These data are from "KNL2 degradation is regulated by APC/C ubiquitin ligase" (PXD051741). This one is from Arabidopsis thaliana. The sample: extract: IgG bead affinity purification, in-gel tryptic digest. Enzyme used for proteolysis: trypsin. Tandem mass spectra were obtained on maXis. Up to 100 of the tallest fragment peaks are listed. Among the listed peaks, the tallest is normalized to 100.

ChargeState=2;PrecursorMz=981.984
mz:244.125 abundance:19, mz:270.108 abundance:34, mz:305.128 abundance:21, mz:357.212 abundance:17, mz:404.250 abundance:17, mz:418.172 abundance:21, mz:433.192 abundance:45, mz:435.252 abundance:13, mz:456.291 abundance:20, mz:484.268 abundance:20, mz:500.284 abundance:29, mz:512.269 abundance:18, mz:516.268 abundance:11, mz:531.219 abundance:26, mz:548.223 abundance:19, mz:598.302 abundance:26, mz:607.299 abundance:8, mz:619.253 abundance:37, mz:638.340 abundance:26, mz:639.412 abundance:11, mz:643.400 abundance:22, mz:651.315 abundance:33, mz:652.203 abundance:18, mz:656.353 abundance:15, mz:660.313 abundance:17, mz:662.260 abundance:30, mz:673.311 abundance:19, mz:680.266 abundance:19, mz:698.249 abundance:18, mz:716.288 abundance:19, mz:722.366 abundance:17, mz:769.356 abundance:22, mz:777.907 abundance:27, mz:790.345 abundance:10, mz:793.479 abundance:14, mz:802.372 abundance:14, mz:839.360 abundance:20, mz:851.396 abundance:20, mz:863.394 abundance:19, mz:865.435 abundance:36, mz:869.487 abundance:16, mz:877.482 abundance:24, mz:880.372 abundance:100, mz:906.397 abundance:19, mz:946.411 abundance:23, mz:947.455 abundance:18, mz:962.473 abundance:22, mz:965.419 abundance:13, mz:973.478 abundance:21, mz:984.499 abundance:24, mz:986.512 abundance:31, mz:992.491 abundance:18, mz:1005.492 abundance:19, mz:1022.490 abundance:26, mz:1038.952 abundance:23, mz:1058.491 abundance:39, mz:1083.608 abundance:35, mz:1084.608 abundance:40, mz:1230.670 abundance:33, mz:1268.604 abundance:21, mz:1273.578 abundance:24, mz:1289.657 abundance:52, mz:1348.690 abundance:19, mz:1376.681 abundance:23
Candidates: {"(+26)-MFQDANFPDNILEAIAK": 0.40}
Neutral mass: 1961.953 Da
Ions assigned: 1083.61 is y10; 1230.67 is y11 +F; 305.13 is b2 +(+26)-MF; 433.19 is b3 +Q; 548.22 is b4 +D; 619.25 is b5 +A; 880.37 is b7 +NF; 973.48 is precursor-NH3(2+); 1084.61 is y10 13C